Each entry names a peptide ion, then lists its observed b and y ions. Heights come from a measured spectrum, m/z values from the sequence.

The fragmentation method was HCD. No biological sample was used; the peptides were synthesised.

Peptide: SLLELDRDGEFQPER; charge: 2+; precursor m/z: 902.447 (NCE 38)
175.119|100 y1
201.123|60 b2
314.207|21 b3
401.214|43 y3
443.250|12 b4
529.273|10 y4
567.270|56 y9++
624.784|6 y10++
676.341|31 y5
681.326|16 y11++
805.384|6 y6
827.462|6 b7
862.405|53 y7
942.489|26 b8
977.432|18 y8
1128.553|27 b10
1275.622|10 b11
1403.680|18 b12
1629.776|6 b14

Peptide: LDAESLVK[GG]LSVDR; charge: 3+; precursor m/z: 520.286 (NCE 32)
175.119|23 y1
229.118|41 b2
290.146|10 y2
300.155|9 b3
389.214|20 y3
416.238|24 y6++
429.198|2 b4
465.772|21 y7++
476.246|100 y4
516.230|14 b5
522.314|8 y8++
565.830|8 y9++
589.330|98 y5
629.314|7 b6
665.870|6 y11++
723.383|8 y12++
728.383|4 b7
831.468|72 y6
930.537|40 y7
970.520|4 b8
1043.621|9 y8
1130.653|17 y9

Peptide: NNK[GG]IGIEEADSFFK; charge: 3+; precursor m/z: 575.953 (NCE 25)
147.113|28 y1
229.093|13 b2
294.181|17 y2
357.676|7 y6++
377.714|8 b6++
441.250|10 y3
442.235|14 b7++
471.231|27 b3
486.719|7 y8++
528.282|36 y4
584.315|19 b4
628.314|10 y11++
641.337|32 b5
643.309|54 y5
714.346|83 y6
749.383|47 y12++
754.421|30 b6
806.404|22 y13++
843.388|100 y7
883.463|9 b7
972.431|74 y8
1142.536|20 y10

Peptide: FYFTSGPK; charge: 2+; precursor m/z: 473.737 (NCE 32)
147.113|13 y1
244.166|14 y2
301.187|13 y3
311.139|10 b2
388.219|16 y4
489.267|20 y5
636.335|100 y6
799.398|31 y7

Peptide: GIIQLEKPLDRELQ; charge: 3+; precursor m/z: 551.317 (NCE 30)
147.076|74 y1
171.113|24 b2
260.160|10 y2
284.197|10 b3
412.255|16 b4
435.738|26 y7++
499.785|24 y8++
545.304|18 y4
564.306|10 y9++
620.848|70 y10++
654.382|8 b6
660.331|14 y5
684.878|76 y11++
696.896|16 b12++
741.420|32 y12++
753.438|18 b13++
773.415|12 y6
870.468|100 y7
998.563|12 y8
1127.605|10 y9
1240.690|6 y10

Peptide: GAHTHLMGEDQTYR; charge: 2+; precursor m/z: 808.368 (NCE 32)
175.119|21 y1
266.125|61 b3
338.182|5 y2
367.172|46 b4
439.230|9 y3
504.231|23 b5
567.289|51 y4
617.315|32 b6
625.285|19 y10++
675.809|16 y11++
682.315|14 y5
744.338|30 y12++
748.356|14 b7
779.857|5 y13++
868.380|72 y7
999.420|100 y8
1049.447|9 b10
1112.504|96 y9
1249.563|96 y10
1350.611|56 y11